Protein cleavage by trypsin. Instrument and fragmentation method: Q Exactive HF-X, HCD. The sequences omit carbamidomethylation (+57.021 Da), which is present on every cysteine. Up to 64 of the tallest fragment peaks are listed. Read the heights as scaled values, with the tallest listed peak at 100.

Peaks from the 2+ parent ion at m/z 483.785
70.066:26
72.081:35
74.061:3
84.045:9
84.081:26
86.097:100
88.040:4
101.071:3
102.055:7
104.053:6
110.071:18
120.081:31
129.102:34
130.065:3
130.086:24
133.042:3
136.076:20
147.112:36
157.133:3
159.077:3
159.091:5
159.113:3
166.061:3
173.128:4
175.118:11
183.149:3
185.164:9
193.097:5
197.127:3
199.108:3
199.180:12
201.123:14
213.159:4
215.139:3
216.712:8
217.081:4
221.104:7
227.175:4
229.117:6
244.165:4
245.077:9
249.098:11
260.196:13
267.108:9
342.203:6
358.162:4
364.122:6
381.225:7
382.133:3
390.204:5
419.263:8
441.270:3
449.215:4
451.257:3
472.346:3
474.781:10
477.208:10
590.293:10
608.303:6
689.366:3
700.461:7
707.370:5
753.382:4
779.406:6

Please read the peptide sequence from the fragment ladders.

A precursor at m/z 483.785 with charge 2+ means a neutral mass of 965.555 Da.

y series, C-terminal residue first, counted from water plus a proton (19.018):
y1 147.112: +128.094 = K
y2 260.196: +113.084 = L/I
y4 472.346: +212.150 = a mass that would fit L/I + V
y6 700.461: +228.115 = a mass that would fit D + L/I, or E + V
Step from the last y ion to MH+: 266.10 = a mass that would fit E + H

Series: b; read from: N-terminus; start: a proton (1.007):
b2 267.108: +266.101 = a mass that would fit E + H
b3 382.133: +115.025 = D
b5 608.303: +226.170 = perhaps L/I + L/I
b6 707.370: +99.067 = V
From the final b ion to the full peptide (MH+, water subtracted): 241.18 = a mass that would fit K + L/I

Given the precursor mass, the b ion at 382.133 and the y ion at 472.346 break bonds that are 113.09 apart: L/I
Given the precursor mass, the b ion at 608.303 and the y ion at 472.346 break bonds that are 113.08 apart: L/I

Putting the steps together: [266.101 Da]DLLVLK. This is not a full sequence. Each L may be isoleucine.

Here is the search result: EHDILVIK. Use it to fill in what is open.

EH accounts for the 266.101 gap (calc. 266.102).
Total: 965.555 Da calculated, 965.555 Da from the precursor.

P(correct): 99%
Interpreted peaks: 72.081 imm V, 84.045 imm E-H2O, 84.081 imm K-NH3, 86.097 imm L/I, 88.040 imm D, 102.055 a1, 110.071 imm H, 129.102 y1-H2O, 130.086 y1-NH3, 147.112 y1, 185.164 int LV-CO, 199.180 int IL-CO, 201.123 int DI-CO, 213.159 int LV, 227.175 int IL, 229.117 int DI, 249.098 b2-H2O, 260.196 y2, 267.108 b2, 342.203 int DIL, 364.122 b3-H2O, 382.133 b3, 419.263 y7²⁺, 441.270 int DILV, 472.346 y4, 474.781 p-H2O²⁺, 477.208 b4-H2O, 590.293 b5-H2O, 608.303 b5, 689.366 b6-H2O, 700.461 y6, 707.370 b6